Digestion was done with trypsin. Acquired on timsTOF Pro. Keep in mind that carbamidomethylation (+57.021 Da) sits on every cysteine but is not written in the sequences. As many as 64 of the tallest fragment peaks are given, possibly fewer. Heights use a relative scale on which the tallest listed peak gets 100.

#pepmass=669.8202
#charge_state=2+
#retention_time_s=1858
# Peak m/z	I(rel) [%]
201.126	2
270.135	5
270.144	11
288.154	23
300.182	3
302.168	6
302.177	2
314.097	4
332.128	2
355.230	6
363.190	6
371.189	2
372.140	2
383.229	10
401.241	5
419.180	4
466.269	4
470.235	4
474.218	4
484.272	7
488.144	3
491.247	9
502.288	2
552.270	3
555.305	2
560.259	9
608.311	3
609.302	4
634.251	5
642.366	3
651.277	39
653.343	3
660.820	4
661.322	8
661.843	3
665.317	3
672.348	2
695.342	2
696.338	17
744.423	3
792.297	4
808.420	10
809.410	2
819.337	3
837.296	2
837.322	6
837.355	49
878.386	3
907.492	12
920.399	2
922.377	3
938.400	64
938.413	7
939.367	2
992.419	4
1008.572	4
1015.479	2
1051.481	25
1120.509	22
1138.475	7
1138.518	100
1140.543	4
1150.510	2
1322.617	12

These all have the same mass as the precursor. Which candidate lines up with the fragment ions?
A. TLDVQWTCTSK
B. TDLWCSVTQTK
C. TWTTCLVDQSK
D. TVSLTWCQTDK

Option D, TVSLTWCQTDK. Ion types: b and y; matched: 0 for A, 0 for B, 0 for C and 12 for D.

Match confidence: 99%
Interpreted peaks: 201.126: b2, 270.144: b3-H2O, 288.154: b3, 302.168: internal SLT, 363.190: y3, 383.229: b4-H2O, 401.241: b4, 419.180: y6++, 474.218: y4-NH3, 484.272: b5-H2O, 491.247: y4, 502.288: b5, 634.251: y5-NH3, 651.277: y5, 660.820: precursor-H2O++, 819.337: y6-H2O, 837.355: y6, 920.399: y7-H2O, 938.400: y7, 1051.481: y8, 1120.509: y9-H2O, 1138.518: y9
Further peaks fit a co-eluting peptide: NDTVVLSSGM(+15.99)IGK (2+, m/z 668.84): 608.311: y6, 695.342: y7, 808.420: y8, 907.492: y9